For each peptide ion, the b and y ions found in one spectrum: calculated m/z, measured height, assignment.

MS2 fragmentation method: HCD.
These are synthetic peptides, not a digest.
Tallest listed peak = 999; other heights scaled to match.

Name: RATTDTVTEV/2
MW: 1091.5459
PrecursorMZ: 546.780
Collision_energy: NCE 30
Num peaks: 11
118.09 170 y1
247.13 120 y2
323.66 30 b6^2
348.18 190 y3
423.72 240 b8^2
430.24 40 b4
545.27 270 b5
646.32 659 b6
745.38 999 b7
846.43 539 b8
975.47 340 b9

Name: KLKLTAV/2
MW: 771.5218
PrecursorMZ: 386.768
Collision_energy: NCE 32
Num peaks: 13
118.09 999 y1
189.12 584 y2
242.19 415 b2
290.17 91 y3
292.71 26 b5^2
328.23 91 b6^2
370.28 117 b3
403.26 91 y4
483.37 130 b4
531.35 389 y5
584.41 156 b5
644.43 376 y6
655.45 298 b6

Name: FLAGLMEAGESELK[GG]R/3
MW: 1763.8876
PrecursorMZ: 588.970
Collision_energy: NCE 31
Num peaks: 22
175.12 200 y1
261.16 589 b2
332.20 60 b3
373.71 60 y5^2
389.22 40 b4
417.26 200 y2
466.74 40 y7^2
530.34 270 y3
632.30 260 y10^2
659.38 220 y4
688.85 100 y11^2
717.36 170 y12^2
746.42 649 y5
752.87 529 y13^2
762.39 80 b7
809.42 90 y14^2
833.42 50 b8
875.46 180 y6
932.48 999 y7
1003.52 739 y8
1132.56 440 y9
1263.60 120 y10

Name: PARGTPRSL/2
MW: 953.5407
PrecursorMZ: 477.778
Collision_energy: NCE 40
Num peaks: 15
132.10 306 y1
169.10 403 b2
219.13 451 y2
242.14 81 b5^2
325.20 193 b3
368.71 838 b7^2
382.22 97 b4
393.73 113 y7^2
412.23 500 b8^2
429.25 290 y8^2
472.29 467 y4
483.27 870 b5
573.34 145 y5
630.36 999 y6
823.45 113 b8

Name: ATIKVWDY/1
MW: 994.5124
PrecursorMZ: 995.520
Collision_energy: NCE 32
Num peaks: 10
173.09 60 b2
286.18 20 b3
297.11 10 y2
414.27 260 b4
483.19 40 y3
513.34 999 b5
699.42 150 b6
710.35 150 y5
814.45 120 b7
823.43 30 y6

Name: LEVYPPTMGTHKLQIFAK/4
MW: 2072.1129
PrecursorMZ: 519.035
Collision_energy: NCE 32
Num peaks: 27
147.11 298 y1
183.11 60 y3^2
218.15 119 y2
243.13 850 b2
342.20 209 b3
365.22 104 y3
424.27 45 y7^2
425.24 45 y11^3
478.30 75 y4
491.27 134 y13^3
492.80 75 y8^2
505.27 119 b4
523.63 999 y14^3
543.33 30 y9^2
571.84 119 y10^2
602.32 75 b5
606.36 60 y5
619.33 30 b16^3
637.36 239 y11^2
687.88 179 y12^2
719.45 119 y6
736.41 552 y13^2
784.93 522 y14^2
847.54 60 y7
866.47 45 y15^2
984.60 30 y8
1142.67 15 y10

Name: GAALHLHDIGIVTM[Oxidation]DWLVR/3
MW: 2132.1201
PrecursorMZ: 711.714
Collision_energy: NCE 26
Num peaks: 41
175.12 160 y1
200.10 60 b3
274.19 120 y2
313.19 20 b4
350.70 20 b7^2
387.27 130 y3
408.21 340 b8^2
418.21 30 y6^2
450.25 60 b5
464.75 220 b9^2
468.73 310 y7^2
493.26 999 b10^2
518.27 180 y8^2
549.81 959 b11^2
563.33 80 b6
573.35 150 y4
574.81 20 y9^2
599.34 490 b12^2
649.86 140 b13^2
688.38 310 y5
700.39 60 b7
723.38 50 b14^2
780.90 110 b15^2
785.91 20 y13^2
815.42 170 b8
835.41 340 y6
842.45 20 y14^2
873.94 60 b16^2
910.98 90 y15^2
928.50 110 b9
930.48 80 b17^2
936.46 919 y7
967.52 40 y16^2
980.01 60 b18^2
985.52 390 b10
1003.04 20 y17^2
1035.53 509 y8
1098.61 350 b11
1148.61 60 y9
1197.67 160 b12
1205.63 170 y10

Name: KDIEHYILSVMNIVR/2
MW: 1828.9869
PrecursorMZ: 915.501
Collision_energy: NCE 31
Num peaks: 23
175.12 235 y1
244.13 118 b2
274.19 59 y2
357.21 176 b3
486.26 235 b4
501.31 118 y4
623.31 646 b5
632.35 235 y5
672.88 294 y11^2
731.42 176 y6
737.40 59 y12^2
786.38 646 b6
793.94 176 y13^2
818.46 764 y7
851.45 235 y14^2
899.46 529 b7
931.54 940 y8
1012.55 235 b8
1044.62 999 y9
1099.58 59 b9
1207.69 999 y10
1344.75 646 y11
1473.79 118 y12

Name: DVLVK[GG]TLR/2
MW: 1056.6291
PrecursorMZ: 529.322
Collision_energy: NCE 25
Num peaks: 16
175.12 80 y1
215.10 430 b2
288.20 70 y2
316.20 10 y4^2
328.19 430 b3
365.73 120 y5^2
389.25 190 y3
422.27 999 y6^2
427.26 150 b4
471.81 40 y7^2
631.39 699 y4
669.39 60 b5
730.46 679 y5
770.44 20 b6
843.54 599 y6
883.52 30 b7

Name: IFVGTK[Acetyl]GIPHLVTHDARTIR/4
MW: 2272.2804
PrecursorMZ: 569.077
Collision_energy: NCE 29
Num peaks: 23
175.12 20 y1
261.16 330 b2
308.70 240 y5^2
360.23 10 b3
472.60 50 y12^3
485.26 40 y8^2
529.30 20 y14^3
534.80 40 y9^2
586.00 120 y15^3
591.34 60 y10^2
616.39 20 y5
619.69 110 y16^3
638.69 500 y17^3
659.87 40 y11^2
671.72 450 y18^3
700.40 10 b19^3
708.40 999 y12^2
720.74 80 y19^3
764.94 60 y13^2
793.45 410 y14^2
878.50 120 y15^2
929.03 30 y16^2
957.54 140 y17^2

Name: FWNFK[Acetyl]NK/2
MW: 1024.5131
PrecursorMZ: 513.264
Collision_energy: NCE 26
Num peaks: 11
147.11 20 y1
261.16 60 y2
334.15 350 b2
431.26 70 y3
439.73 80 y6^2
448.20 60 b3
578.33 190 y4
595.27 20 b4
692.37 999 y5
765.37 10 b5
878.45 180 y6

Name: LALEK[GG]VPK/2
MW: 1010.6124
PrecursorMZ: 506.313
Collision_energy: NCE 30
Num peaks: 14
147.11 60 y1
185.13 709 b2
244.17 490 y2
298.21 70 b3
343.23 130 y3
414.25 380 y6^2
427.26 40 b4
449.77 80 y7^2
585.37 410 y4
669.39 50 b5
714.41 619 y5
768.46 90 b6
827.50 999 y6
898.54 559 y7

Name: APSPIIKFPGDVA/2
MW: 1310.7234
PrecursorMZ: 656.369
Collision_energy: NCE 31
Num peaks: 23
169.10 929 b2
189.12 330 y2
256.13 839 b3
353.18 90 b4
458.22 789 y5
466.27 190 b5
504.80 110 b10^2
528.81 999 y10^2
562.31 450 b11^2
572.32 70 y11^2
579.35 200 b6
605.29 450 y6
611.85 210 b12^2
620.85 250 y12^2
707.45 70 b7
733.39 490 y7
846.47 589 y8
854.51 160 b8
959.56 230 y9
1008.59 60 b10
1056.61 669 y10
1123.61 240 b11
1143.64 420 y11

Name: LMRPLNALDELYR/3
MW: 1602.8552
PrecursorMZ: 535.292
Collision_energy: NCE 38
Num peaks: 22
175.12 210 y1
201.12 50 b3^2
245.13 20 b2
338.18 160 y2
363.21 110 b6^2
398.73 80 b7^2
401.23 120 b3
451.27 260 y3
498.29 10 b4
580.31 450 y4
611.37 170 b5
680.37 80 y11^2
695.34 999 y5
725.41 470 b6
745.89 120 y12^2
796.45 450 b7
808.42 200 y6
879.46 80 y7
909.53 50 b8
993.50 10 y8
1024.56 40 b9
1203.64 10 y10